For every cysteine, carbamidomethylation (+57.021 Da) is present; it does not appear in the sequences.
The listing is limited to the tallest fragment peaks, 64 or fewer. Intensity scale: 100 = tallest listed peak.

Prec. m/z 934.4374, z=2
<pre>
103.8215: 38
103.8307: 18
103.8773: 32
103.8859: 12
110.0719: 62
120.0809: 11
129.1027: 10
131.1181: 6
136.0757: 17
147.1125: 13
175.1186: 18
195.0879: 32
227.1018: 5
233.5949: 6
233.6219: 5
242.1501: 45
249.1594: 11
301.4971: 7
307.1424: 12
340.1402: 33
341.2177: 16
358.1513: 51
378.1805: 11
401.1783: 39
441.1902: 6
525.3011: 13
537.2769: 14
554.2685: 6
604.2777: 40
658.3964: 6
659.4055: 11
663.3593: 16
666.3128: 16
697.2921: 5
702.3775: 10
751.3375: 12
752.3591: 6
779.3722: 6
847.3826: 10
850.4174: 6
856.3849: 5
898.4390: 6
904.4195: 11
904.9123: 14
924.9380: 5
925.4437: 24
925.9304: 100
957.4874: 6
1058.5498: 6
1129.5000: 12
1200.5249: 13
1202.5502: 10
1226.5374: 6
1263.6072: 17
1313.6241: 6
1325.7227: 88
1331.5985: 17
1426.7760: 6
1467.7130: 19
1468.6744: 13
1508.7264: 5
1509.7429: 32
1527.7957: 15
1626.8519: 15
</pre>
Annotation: 175.1186 (y1 +R); 537.2769 (y4 +FQS); 666.3128 (y5 +E); 1226.5374 (y9); 1467.7130 (y11 +IQ); 856.3849 (y13^2 +ED); 401.1783 (b3 +RED); 779.3722 (b6 +IQH); 1202.5502 (b9 +FFE); 1331.5985 (b10 +E); 847.3826 (b13^2 +FQS); 925.4437 (prec-18^2); 925.9304 (prec-17^2); 110.0719 (imm. H); 120.0809 (imm. F)
Sequence: REDIQHFFEEFQSR
Assignment confidence: secure
Mass error: -2.5 ppm | Matched intensity: 31% | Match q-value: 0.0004 | Protein: Putative E3 ubiquitin-protein ligase UBR7 (UBR7, Q5ZMN4) | Protein positions: 392-405 | Species: Gallus gallus
Probable co-eluting peptide: HGYPVIAYDVFPEACK, 2+, precursor 933.45. Ions: 147.1125 (y1); 195.0879 (b2); 307.1424 (y2); 358.1513 (b3); 378.1805 (y3); 554.2685 (b5); 604.2777 (y5); 751.3375 (y6)

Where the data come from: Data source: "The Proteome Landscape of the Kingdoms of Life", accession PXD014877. The proteins were cleaved with trypsin. Mass spectrometer Q Exactive, fragmentation HCD.